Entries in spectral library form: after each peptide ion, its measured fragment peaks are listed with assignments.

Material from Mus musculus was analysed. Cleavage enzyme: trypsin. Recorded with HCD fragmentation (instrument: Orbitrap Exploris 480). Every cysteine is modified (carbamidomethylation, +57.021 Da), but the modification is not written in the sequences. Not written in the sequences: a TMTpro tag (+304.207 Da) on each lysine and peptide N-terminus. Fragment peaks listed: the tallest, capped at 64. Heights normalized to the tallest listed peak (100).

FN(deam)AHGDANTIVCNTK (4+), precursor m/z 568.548
102.055 5
110.071 33 H immonium
116.017 6
117.102 7
120.081 6 F immonium
156.077 4
171.077 5
175.119 5
198.087 4 internal NT-H2O
216.098 4 internal NT
230.059 6
230.170 11
258.054 4
275.081 8 internal CN
302.193 4
305.214 14 intact tag
374.209 5
381.152 5 internal N(deam)AHG
388.206 19 b(4)++
388.288 8
396.206 4
396.530 5
404.718 4 y(4)-H2O++
405.210 4 y(4)-NH3++
416.717 11 b(5)++
451.320 52 y(1)
452.283 8 b(1)
474.231 76 b(6)++
477.299 4
495.751 7
509.749 54 b(7)++
518.786 7
534.357 5 y(2)-H2O
544.260 10
552.368 26 y(2)
552.773 18
557.766 5 b(8)-H2O++
562.352 4
566.771 84 b(8)++
578.232 4
586.792 5
594.292 8
595.279 16
599.283 7
603.297 14
604.363 4
608.289 100 b(9)-H2O++
617.294 45 b(9)++
638.347 35 b(3)
648.400 6 y(3)-H2O
649.383 13 y(3)-NH3
651.331 5
659.839 4
664.832 4 b(10)-H2O++
666.410 22 y(3)
675.399 5
775.406 15 b(4)
809.415 11 y(4)-NH3
826.442 14 y(4)
925.511 4 y(5)
947.455 4 b(6)
978.521 4
981.531 6
982.531 6
Chance of being right: 0.98

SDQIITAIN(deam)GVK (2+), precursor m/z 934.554
101.071 12 Q immonium
102.055 9
110.071 31
115.087 8
120.081 13
136.076 14
138.055 11
169.097 10
175.119 24
204.087 9
230.170 67
232.177 24
242.113 8
258.109 9
272.171 12
305.214 56 intact tag
323.225 8
348.257 9
376.251 10
388.287 15
392.247 21 b(1)
404.283 7
451.320 87 y(1)
507.273 55 b(2)
548.372 7
550.388 16 y(2)
564.296 11
564.404 12
605.393 26
607.338 9 a(3)
607.409 100 y(3)
617.392 11 y(9)++
635.332 81 b(3)
678.380 7
688.431 23
691.357 7
702.411 7
706.370 16
720.422 28 a(4)
722.437 82 y(4)
748.414 96 b(4)
792.388 20
805.436 7
833.506 10 a(5)
835.521 25 y(5)
861.500 66 b(5)
863.422 21
906.559 19 y(6)
918.523 8
944.537 19 b(6)-H2O
962.549 37 b(6)
1007.608 19 y(7)
1015.573 25 b(7)-H2O
1033.587 39 b(7)
1120.691 11 y(8)
1146.670 33 b(8)
1261.695 19 b(9)
1398.738 8
1707.808 10
1707.969 9
1710.824 11
1710.979 8
1712.815 19
1713.842 10
Chance of being right: 0.99

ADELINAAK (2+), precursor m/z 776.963
106.726 2
110.071 4
173.150 4
175.156 2
178.166 2
179.170 2
230.170 38
232.177 10
245.077 3 internal DE
305.214 26 intact tag
348.256 11 a(1)
358.160 5 internal DEL
376.251 25 b(1)
388.288 9
393.278 3
451.320 52 y(1)
478.275 3
490.272 2
491.278 51 b(2)
522.357 38 y(2)
552.320 3
592.326 15 a(3)
593.394 30 y(3)
619.316 3
620.321 80 b(3)
690.410 6 y(4)-NH3
705.410 25 a(4)
707.437 57 y(4)
718.405 3
732.405 3
733.405 100 b(4)
767.956 3 precursor-H2O++
768.451 6 precursor-NH3++
818.495 12 a(5)
820.521 26 y(5)
831.490 3
846.489 59 b(5)
863.517 2
915.515 2
932.536 6 a(6)
933.606 9 y(6)
960.532 48 b(6)
1003.575 4 a(7)
1031.570 41 b(7)
1044.638 3 y(7)-H2O
1045.625 2 y(7)-NH3
1062.649 15 y(7)
1074.616 2 a(8)
1102.607 23 b(8)
1120.616 4
1177.676 8 y(8)
1248.712 9
1320.748 2
1321.744 3
1323.757 8
1374.765 3
1375.759 7
1377.775 5
1378.772 7
1380.776 8
1391.784 11
1392.784 36
1395.795 34
1397.801 37
Chance of being right: 0.99

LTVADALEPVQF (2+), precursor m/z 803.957
100.759 9
101.071 30 Q immonium
102.055 22 E immonium
104.053 15
110.071 10
120.081 41 F immonium
136.076 28
157.585 9
159.092 37
166.086 16 y(1)
169.134 63
184.714 13
185.092 15
197.128 43
199.108 11
215.124 19
217.131 18
227.478 13
228.135 18
230.170 19
231.113 20
243.134 11
246.395 10
252.134 10
276.135 74 y(2)-H2O
277.118 62 y(2)-NH3
294.145 31 y(2)
298.139 13
300.707 12
305.215 23 intact tag
325.187 37 internal PVQ
330.616 10
345.228 11
346.173 26
368.820 9
377.562 9
384.465 9
388.240 10
402.170 24
404.282 9
418.299 43 b(1)
420.240 17
451.320 56
463.283 19
490.266 20 y(4)
519.346 46 b(2)
546.285 10
562.352 12
579.378 12
590.349 11
590.420 20 a(3)
593.294 14
618.415 40 b(3)
662.417 11
689.453 33 b(4)
706.386 10
826.322 9
844.334 12
875.516 100 b(6)
988.600 27 b(7)
1117.644 35 b(8)
1146.597 9
1392.580 10
1483.391 10
Chance of being right: 0.99